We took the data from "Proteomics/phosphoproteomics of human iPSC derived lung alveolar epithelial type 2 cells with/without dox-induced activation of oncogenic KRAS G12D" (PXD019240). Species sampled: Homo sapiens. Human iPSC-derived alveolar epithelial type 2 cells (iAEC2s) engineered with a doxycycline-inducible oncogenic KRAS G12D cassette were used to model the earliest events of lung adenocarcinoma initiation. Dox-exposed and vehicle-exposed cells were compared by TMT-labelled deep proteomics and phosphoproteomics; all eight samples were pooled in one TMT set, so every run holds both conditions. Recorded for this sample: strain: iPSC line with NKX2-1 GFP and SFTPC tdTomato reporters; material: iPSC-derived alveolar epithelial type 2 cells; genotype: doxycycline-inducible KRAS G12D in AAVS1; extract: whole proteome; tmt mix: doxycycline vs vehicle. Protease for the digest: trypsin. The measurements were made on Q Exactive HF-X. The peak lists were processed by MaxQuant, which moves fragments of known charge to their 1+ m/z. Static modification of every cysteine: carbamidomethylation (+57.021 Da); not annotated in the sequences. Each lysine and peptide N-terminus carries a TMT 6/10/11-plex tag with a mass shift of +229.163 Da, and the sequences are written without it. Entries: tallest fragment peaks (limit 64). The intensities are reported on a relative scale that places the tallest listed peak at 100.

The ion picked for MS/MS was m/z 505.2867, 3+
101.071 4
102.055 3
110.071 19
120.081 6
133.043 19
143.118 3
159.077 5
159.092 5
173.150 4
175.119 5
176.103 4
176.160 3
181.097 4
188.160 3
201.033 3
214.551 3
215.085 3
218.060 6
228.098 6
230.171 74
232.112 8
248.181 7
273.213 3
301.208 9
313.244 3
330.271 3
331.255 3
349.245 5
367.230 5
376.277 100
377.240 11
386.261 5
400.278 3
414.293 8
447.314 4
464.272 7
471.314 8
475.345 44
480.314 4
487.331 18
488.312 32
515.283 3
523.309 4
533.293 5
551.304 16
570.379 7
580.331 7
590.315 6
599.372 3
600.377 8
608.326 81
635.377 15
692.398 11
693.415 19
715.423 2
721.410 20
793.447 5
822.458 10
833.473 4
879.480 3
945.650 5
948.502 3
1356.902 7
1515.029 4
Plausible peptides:
#1 FSSGITGCVK (99%)
Mods: only the fixed ones
Calculated monoisotopic mass: 1512.8376 Da
Error: +0.4 ppm
Backbone bonds with an ion: 9 of 9
Species: Homo sapiens
Precursor neutral mass: 1512.838 Da
Order not fixed by the main ion series: none
Peaks accounted for:
| m/z | ion |
|---|---|
| 120.081 | imm. F |
| 133.043 | imm. C(cam) |
| 159.077 | int(TG) |
| 218.060 | int(GC) |
| 230.171 | intact tag |
| 349.245 | a1 |
| 376.277 | y1 |
| 377.240 | b1 |
| 464.272 | b2 |
| 475.345 | y2 |
| 523.309 | a3 |
| 533.293 | b3-H2O |
| 551.304 | b3 |
| 580.331 | a4 |
| 590.315 | b4-H2O |
| 608.326 | b4 |
| 635.377 | y3 |
| 692.398 | y4 |
| 693.415 | a5 |
| 721.410 | b5 |
| 793.447 | y5 |
| 822.458 | b6 |
| 879.480 | b7 |